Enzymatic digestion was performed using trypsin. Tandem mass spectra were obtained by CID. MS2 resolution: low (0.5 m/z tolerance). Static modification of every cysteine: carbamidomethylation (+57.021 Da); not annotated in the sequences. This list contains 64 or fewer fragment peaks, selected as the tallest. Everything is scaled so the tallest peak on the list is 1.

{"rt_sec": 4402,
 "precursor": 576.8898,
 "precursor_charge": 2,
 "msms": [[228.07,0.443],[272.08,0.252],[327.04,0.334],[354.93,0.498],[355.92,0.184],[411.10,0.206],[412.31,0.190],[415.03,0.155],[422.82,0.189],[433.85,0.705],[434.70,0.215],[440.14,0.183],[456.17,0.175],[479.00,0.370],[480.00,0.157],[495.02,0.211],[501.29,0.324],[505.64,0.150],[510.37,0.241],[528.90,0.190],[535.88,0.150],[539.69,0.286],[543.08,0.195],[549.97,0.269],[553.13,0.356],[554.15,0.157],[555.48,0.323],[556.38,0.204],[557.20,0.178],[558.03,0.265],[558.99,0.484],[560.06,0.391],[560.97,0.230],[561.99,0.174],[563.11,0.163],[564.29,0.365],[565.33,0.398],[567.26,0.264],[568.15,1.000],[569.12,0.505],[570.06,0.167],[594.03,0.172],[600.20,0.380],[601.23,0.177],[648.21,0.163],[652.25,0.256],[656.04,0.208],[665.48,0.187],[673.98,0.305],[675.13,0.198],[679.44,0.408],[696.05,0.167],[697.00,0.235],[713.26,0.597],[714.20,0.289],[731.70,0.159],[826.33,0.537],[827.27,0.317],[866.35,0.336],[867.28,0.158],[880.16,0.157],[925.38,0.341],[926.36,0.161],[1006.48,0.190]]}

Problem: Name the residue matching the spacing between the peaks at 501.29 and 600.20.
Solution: The gap equals 98.91 and corresponds to valine (V), which has a residue mass of 99.07.

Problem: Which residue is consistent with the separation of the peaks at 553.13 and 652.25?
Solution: The gap comes to 99.12. The residue that fits is valine (V), residue mass 99.07.

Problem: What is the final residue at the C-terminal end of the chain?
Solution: The residue is lysine (K).

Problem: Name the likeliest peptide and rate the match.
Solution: LNVILVQILK (0.99)

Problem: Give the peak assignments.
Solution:
mz,ion
501.29,y4
600.20,y5
713.26,y6
826.33,y7
925.38,y8
228.07,b2
327.04,b3
440.14,b4
553.13,b5
652.25,b6
1006.48,b9
554.15,b5 13C
601.23,y5 13C
714.20,y6 13C
827.27,y7 13C
926.36,y8 13C

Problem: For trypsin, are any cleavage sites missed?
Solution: There are none.

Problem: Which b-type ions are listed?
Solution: b2, b3, b4, b5, b6 and b9.